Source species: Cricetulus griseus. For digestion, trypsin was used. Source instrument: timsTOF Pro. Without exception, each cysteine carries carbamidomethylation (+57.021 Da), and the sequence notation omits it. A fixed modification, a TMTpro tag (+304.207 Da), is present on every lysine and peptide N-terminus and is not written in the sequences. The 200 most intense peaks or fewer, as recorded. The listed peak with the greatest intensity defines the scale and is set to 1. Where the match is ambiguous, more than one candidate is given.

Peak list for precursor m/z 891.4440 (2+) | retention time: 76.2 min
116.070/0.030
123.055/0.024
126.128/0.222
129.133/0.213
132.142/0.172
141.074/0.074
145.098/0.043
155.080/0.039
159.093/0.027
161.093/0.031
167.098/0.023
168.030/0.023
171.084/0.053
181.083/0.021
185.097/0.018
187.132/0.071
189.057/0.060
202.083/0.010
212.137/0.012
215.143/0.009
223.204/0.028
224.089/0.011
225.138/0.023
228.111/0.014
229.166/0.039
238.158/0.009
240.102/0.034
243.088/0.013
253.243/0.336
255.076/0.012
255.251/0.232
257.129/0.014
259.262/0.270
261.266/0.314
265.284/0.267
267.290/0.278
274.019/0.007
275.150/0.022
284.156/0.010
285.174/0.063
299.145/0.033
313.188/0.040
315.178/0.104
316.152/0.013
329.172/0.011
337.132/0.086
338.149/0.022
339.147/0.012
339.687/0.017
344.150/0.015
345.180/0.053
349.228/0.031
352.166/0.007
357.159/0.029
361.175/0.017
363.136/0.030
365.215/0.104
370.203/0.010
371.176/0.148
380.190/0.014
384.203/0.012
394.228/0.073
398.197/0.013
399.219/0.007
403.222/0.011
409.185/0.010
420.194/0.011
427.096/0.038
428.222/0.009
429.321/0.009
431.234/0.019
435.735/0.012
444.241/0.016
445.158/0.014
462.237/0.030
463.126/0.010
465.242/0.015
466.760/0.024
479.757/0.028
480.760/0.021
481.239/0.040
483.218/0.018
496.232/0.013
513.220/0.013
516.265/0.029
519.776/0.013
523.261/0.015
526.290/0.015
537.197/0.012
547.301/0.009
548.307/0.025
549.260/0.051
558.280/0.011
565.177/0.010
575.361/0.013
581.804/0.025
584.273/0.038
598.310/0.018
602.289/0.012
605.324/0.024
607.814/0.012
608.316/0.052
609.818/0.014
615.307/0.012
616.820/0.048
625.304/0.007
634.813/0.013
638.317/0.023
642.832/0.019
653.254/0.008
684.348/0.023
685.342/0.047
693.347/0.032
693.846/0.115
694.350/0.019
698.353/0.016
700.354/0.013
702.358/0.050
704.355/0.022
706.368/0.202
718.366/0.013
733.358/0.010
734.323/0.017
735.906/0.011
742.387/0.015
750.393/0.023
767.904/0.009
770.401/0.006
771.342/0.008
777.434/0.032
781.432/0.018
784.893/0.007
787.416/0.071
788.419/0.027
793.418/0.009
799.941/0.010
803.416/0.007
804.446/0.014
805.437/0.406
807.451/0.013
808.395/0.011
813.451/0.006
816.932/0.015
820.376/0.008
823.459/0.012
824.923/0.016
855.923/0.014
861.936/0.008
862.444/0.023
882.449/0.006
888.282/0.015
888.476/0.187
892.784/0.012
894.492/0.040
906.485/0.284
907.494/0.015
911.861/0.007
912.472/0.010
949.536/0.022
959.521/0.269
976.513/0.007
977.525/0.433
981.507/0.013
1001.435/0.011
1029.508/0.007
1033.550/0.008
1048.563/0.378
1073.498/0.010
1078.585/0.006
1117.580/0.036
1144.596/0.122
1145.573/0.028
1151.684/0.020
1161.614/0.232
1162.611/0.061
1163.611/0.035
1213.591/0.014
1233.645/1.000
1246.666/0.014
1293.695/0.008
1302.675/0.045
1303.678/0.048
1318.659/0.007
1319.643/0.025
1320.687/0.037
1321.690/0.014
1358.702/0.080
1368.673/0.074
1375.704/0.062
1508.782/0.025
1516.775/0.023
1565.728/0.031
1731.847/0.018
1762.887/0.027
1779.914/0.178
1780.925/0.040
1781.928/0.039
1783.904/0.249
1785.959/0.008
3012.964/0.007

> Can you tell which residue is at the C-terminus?
Aspartate (D).

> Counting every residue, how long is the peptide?
It contains 15 residues.

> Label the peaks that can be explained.
reporter 126.128
reporter 129.133
reporter 132.142
y3-NH3 344.150
y3 361.175
b2 548.307
y5 549.260
y6-H2O 602.289
b3 605.324
b4 706.368
y7 734.323
b5-H2O 787.416
b5-H2O iso1 788.419
b5 805.437
precursor-H2O++ 882.449
b6-H2O 888.476
b6 906.485
b6 iso1 907.494
a7 949.536
b7-H2O 959.521
b7 977.525
b8 1048.563
b9-H2O 1144.596
b9-NH3 1145.573
b10 1233.645
b11-H2O 1302.675
b11-H2O iso1 1303.678
b11 1320.687
b11 iso1 1321.690
b13-H2O 1516.775

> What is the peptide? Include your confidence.
ENGTVTAANASTLND
Probability correct: 99%

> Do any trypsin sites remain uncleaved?
No missed cleavages.

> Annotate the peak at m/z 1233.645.
The ion b10 accounts for m/z 1233.645: the first 10 residues (ENGTVTAANA), charge 1+.